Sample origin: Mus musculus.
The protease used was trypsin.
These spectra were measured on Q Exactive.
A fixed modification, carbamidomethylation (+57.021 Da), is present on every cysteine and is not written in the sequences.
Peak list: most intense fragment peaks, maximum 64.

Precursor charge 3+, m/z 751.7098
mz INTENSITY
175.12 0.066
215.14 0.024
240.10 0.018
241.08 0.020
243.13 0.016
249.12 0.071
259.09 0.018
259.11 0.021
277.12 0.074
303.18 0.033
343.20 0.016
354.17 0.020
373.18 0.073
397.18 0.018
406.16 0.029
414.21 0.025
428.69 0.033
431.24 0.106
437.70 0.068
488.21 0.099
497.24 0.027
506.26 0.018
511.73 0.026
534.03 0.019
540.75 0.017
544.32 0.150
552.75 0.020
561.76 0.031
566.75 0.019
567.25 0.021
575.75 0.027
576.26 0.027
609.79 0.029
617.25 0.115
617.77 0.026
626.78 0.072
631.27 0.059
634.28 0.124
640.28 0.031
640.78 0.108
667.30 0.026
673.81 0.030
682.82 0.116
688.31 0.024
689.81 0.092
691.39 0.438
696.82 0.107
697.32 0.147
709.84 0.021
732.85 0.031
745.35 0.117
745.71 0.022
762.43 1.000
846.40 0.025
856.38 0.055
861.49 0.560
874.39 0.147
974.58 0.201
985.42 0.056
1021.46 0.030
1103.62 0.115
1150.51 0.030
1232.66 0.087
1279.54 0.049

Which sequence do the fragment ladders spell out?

Precursor at m/z 751.7098 and 3+, hence neutral mass 2252.108 Da.

y ladder (C-terminus first), start = water + proton (19.018):
y1 175.12: +156.10 = R
y2 303.18: +128.06 = Q
y3 431.24: +128.06 = Q
y4 544.32: +113.08 = L/I
y5 691.39: +147.07 = F
y6 762.43: +71.04 = A
y7 861.49: +99.06 = V
y8 974.58: +113.09 = L/I
y9 1103.62: +129.04 = E
y10 1232.66: +129.04 = E
Intact peptide (MH+) less the final y ion: 1020.45 = a stretch of undetermined residues

Start at 1.007 (a proton) and follow the b series from the N-terminus:
b? 373.18: +372.17 = perhaps W + W
b? 488.21: +115.03 = D
b? 617.25: +129.04 = E
b? 745.35: +128.10 = K
b? 874.39: +129.04 = E
b? 1021.46: +147.07 = F
b? 1150.51: +129.05 = E
b? 1279.54: +129.03 = E

Result: [gap 372.17]DEKEFEELVAFLQQR, incomplete where a mass is shown. I and L are not distinguished.

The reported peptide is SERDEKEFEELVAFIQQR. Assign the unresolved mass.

372.17: SER, 372.176 by calculation
Whole peptide: calculated 2252.107 Da, measured 2252.108.

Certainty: very high, 99%
Matched peaks:
mz,ion
175.12,y(1)
215.14,int. EL-CO
241.08,int. EE-H2O
243.13,int. EL
249.12,int. EF-CO
259.09,int. EE
259.11,int. EF-H2O
277.12,int. EF
303.18,y(2)
373.18,b(3)
406.16,int. EFE
414.21,y(3)-NH3
428.69,b(7)-H2O^2
431.24,y(3)
437.70,b(7)^2
488.21,b(4)
544.32,y(4)
566.75,b(9)-H2O^2
567.25,b(9)-NH3^2
575.75,b(9)^2
576.26,b(9)^2 13C
617.25,b(5)
631.27,b(10)-H2O^2
640.28,b(10)^2
691.39,y(5)
696.82,b(11)^2
697.32,b(11)^2 13C
745.35,b(6)
745.71,precursor-H2O^3
762.43,y(6)
846.40,b(14)-H2O^2
856.38,b(7)-H2O
861.49,y(7)
874.39,b(7)
974.58,y(8)
1021.46,b(8)
1103.62,y(9)
1150.51,b(9)
1232.66,y(10)
1279.54,b(10)